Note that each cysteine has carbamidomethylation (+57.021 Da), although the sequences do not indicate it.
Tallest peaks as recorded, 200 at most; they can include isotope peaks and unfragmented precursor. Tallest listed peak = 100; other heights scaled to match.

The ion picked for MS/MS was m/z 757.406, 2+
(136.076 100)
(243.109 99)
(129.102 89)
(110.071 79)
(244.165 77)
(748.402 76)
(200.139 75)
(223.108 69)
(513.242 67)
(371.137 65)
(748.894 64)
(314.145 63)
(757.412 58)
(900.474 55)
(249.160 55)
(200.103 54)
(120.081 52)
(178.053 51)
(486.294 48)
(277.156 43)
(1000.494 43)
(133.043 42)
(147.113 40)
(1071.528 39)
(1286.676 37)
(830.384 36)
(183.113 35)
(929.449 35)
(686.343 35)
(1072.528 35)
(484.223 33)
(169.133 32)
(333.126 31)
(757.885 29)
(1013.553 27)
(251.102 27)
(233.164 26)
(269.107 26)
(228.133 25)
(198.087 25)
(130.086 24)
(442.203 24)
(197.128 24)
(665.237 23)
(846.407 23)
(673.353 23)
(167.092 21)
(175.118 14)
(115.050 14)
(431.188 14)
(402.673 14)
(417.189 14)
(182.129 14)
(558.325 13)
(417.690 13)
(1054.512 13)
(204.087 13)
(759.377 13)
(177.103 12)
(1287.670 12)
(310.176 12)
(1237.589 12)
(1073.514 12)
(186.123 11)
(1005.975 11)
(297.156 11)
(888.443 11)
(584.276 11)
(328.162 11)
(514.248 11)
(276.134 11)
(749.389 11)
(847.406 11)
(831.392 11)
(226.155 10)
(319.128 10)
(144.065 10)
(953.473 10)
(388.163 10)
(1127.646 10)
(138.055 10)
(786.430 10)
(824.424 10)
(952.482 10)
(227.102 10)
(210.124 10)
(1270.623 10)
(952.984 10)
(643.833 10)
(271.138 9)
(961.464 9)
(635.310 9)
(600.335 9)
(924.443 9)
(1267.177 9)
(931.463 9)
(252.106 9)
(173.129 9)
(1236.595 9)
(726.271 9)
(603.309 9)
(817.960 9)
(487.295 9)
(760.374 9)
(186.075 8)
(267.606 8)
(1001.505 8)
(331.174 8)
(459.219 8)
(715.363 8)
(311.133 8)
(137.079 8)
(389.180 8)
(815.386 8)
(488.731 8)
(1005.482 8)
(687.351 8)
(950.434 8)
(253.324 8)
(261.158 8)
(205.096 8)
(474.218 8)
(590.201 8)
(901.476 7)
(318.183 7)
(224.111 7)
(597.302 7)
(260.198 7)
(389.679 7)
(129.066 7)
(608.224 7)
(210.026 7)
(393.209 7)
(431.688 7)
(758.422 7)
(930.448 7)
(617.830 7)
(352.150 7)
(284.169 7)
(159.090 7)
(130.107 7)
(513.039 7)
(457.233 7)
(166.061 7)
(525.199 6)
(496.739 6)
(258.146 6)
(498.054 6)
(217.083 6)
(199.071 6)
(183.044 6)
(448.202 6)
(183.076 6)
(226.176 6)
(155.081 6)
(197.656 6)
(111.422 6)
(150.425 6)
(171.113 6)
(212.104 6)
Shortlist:
  QVCLLNLDEGKPK (confidence 99%)
Monoisotopic mass: 1512.7970 Da
Bonds covered: 9 of 12
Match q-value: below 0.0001
Protein match: GB1/RHD3-type G domain-containing protein (NEMVEDRAFT_v1g246436, A7SNS4)
Position in protein: 718-730
Neutral mass: 1512.797 Da
Explained peaks:
- 129.10: y1-H2O
- 244.17: y2
- 748.40: prec-H2O^2
- 200.14: a2
- 371.14: b3-NH3
- 748.89: prec-NH3^2
- 900.47: y8
- 133.04: imm. C(cam)
- 147.11: y1
- 1286.68: y11
- 484.22: b4-NH3
- 1013.55: y9
- 228.13: b2
- 130.09: y1-NH3
- 673.35: y6
- 558.33: y5
- 1287.67: y11 isotope
- 749.39: prec-NH3^2 isotope
- 226.16: y2-H2O
- 388.16: b3
- 786.43: y7
- 824.42: b7-NH3
- 210.12: b2-H2O
- 1270.62: b11
- 643.83: y11^2
- 901.48: y8 isotope
- 597.30: b5-NH3
- 130.11: y1-H2O isotope

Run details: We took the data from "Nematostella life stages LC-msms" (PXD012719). The biological material was derived from Nematostella vectensis. The enzyme used for digestion was trypsin. Spectra from Q Exactive, fragmentation method HCD.